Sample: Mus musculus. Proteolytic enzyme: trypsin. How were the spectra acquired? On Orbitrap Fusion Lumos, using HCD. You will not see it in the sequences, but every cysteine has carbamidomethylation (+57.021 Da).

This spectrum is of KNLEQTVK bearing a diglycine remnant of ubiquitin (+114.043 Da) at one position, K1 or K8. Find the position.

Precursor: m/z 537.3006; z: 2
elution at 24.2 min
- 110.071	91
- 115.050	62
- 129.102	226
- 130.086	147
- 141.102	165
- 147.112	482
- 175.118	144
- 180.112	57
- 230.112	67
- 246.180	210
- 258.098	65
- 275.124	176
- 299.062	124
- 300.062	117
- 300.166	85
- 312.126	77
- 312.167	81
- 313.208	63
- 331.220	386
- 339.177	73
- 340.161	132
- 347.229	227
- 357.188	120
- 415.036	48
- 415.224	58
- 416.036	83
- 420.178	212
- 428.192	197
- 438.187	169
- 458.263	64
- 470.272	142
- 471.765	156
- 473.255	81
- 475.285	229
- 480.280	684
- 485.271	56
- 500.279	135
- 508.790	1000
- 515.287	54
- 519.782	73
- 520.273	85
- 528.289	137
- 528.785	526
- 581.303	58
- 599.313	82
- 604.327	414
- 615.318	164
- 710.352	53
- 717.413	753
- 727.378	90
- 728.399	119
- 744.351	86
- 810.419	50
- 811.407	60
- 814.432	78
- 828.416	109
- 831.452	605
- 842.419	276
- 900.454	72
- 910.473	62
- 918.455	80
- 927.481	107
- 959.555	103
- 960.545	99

The modification must be on K1, not on K8, to fit y1 at 147.112, y5 at 604.327 and y6 at 717.413. Position of the modification: K1. Written out: K[GG]NLEQTVK.

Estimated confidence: 99%
Fragment ions: 129.102 = y1-H2O, 130.086 = y1-NH3, 147.112 = y1, 230.112 = int(QT), 246.180 = y2, 300.166 = b4^2, 339.177 = b2-H2O, 340.161 = b2-NH3, 347.229 = y3, 357.188 = b2, 458.263 = y4-NH3, 470.272 = b3, 475.285 = y4, 528.289 = prec-H2O^2, 528.785 = prec-NH3^2, 581.303 = b4-H2O, 599.313 = b4, 604.327 = y5, 710.352 = b5-NH3, 717.413 = y6, 727.378 = b5, 810.419 = b6-H2O, 814.432 = y7-NH3, 828.416 = b6, 831.452 = y7, 910.473 = b7-NH3, 927.481 = b7